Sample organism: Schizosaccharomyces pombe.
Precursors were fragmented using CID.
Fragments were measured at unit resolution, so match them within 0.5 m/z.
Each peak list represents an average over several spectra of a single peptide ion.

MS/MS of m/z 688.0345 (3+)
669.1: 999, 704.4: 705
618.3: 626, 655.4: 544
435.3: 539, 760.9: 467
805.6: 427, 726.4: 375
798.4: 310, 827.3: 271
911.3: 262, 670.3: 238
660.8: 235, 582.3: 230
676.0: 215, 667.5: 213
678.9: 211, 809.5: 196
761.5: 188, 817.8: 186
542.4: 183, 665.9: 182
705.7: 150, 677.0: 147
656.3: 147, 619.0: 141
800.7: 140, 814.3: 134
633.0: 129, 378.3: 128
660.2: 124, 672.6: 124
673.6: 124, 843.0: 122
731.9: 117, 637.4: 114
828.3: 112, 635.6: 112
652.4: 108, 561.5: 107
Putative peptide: VSEIILATNPLLESFGC[Carbamidomethyl]AK
P(correct): 99%
Chemical formula: C92H152N22O29S; Theoretical neutral mass: 2061.0816 Da; Backbone bonds with an ion: 11 of 18; Protein: Myosin-1 (myo1, Q9Y7Z8); Protein positions: 164-182; Protein's organism: Schizosaccharomyces pombe; Order not shown by the fragments: V1-I4, P10-L11, E13-S14, C17-K19
Ion assignments: 378.3 y3, 435.3 y4, 542.4 b5, 561.5 y10²⁺, 582.3 y5, 618.3 y11²⁺, 633.0 b12²⁺, 637.4 b6-H2O, 655.4 b6, 656.3 b6+i, 669.1 y12²⁺ or y6, 704.4 y13²⁺, 726.4 b7, 760.9 y14²⁺, 798.4 y7, 805.6 b15-H2O²⁺, 809.5 b8-H2O, 817.8 y15²⁺, 827.3 b8, 828.3 b8+i, 843.0 b16²⁺, 911.3 y8